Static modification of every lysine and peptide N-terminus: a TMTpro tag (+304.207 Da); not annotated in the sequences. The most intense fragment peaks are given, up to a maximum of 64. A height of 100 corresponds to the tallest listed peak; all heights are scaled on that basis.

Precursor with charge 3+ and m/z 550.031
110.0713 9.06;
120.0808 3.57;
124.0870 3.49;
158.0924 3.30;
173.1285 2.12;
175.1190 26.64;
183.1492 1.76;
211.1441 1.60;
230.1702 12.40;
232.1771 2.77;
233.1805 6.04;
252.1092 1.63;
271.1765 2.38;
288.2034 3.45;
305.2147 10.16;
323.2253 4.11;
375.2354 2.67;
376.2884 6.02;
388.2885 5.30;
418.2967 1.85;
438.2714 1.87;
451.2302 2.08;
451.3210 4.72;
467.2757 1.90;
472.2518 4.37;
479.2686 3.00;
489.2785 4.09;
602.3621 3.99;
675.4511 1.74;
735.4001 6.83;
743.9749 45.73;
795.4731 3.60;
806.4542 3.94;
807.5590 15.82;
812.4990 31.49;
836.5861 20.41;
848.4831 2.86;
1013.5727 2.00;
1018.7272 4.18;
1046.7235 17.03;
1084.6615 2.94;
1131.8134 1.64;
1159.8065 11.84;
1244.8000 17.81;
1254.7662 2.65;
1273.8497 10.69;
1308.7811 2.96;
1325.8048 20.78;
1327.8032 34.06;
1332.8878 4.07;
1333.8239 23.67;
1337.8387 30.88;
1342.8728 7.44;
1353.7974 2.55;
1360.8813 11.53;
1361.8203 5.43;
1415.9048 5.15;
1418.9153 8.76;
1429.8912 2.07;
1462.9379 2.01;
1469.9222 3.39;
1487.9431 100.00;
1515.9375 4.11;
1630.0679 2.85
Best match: VKPLLNSIR
Conf.: 99%
From protein: Myosin-9 (Myh9, Q8VDD5) | Organism: Mus musculus | Order not fixed by the main ion series: P3-L4
Interpreted peaks:
- 158.0924: y1-NH3
- 175.1190: y1
- 271.1765: y2-NH3
- 288.2034: y2
- 305.2147: tag ion
- 375.2354: y3
- 376.2884: a1
- 438.2714: internal PLLN
- 472.2518: y4-NH3
- 489.2785: y4
- 602.3621: y5
- 795.4731: y7-NH3
- 812.4990: y7
- 836.5861: b2
- 1018.7272: a4
- 1046.7235: b4
- 1131.8134: a5
- 1159.8065: b5
- 1244.8000: y8
- 1273.8497: b6
- 1332.8878: a7
- 1342.8728: b7-H2O
- 1360.8813: b7

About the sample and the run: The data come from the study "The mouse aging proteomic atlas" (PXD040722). The sample originates from Mus musculus. Experimental condition: strain: C57BL/6J; genotype: wild type; mixed in run: ages 6, 15, 24 and 30 months. Digested with trypsin. Spectra from Orbitrap Fusion Lumos.